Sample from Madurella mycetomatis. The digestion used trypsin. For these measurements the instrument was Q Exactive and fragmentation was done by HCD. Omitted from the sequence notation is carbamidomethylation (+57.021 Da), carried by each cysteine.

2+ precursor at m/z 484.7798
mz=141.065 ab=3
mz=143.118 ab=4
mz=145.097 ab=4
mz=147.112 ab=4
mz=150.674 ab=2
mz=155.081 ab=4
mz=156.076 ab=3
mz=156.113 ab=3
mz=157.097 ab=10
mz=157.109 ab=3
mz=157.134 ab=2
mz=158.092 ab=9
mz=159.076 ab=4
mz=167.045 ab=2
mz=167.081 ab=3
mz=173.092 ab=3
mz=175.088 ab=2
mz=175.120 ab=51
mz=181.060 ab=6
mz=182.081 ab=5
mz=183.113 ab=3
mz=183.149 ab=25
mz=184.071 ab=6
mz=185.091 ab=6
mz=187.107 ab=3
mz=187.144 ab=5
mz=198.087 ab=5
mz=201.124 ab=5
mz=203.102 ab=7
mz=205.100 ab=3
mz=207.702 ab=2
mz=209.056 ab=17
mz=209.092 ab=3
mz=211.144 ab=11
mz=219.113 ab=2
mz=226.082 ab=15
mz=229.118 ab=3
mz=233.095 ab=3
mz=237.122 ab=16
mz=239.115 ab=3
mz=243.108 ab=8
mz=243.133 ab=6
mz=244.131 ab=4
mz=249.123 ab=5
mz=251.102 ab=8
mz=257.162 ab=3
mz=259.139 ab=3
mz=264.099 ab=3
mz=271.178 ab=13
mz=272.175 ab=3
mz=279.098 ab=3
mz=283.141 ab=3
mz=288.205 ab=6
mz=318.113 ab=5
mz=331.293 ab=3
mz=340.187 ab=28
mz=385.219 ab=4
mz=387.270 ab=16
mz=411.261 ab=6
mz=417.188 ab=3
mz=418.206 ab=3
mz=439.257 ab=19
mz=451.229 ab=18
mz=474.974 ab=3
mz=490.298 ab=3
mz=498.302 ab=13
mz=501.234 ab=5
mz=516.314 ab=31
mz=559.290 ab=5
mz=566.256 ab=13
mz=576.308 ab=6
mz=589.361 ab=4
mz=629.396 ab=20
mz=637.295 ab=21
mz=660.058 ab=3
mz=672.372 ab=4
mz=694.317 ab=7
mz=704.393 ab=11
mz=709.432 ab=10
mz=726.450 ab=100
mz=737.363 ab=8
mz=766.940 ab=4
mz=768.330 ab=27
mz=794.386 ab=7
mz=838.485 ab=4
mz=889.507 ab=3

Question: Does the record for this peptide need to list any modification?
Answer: The answer is no.

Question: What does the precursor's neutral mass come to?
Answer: 967.545 Da, calculated as (m/z − 1.00728) × 2.

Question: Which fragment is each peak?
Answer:
175.12: y(1)
288.21: y(2)
387.27: y(3)
516.31: y(4)
629.40: y(5)
726.45: y(6)
243.11: b(2)
157.11: y(1)-H2O
158.09: y(1)-NH3
271.18: y(2)-NH3
498.30: y(4)-H2O
709.43: y(6)-NH3
226.08: b(2)-NH3
340.19: int PIE
439.26: int PIEV

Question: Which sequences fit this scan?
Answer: NQPIEVIR
Chance of being right: 99%
Close rivals: none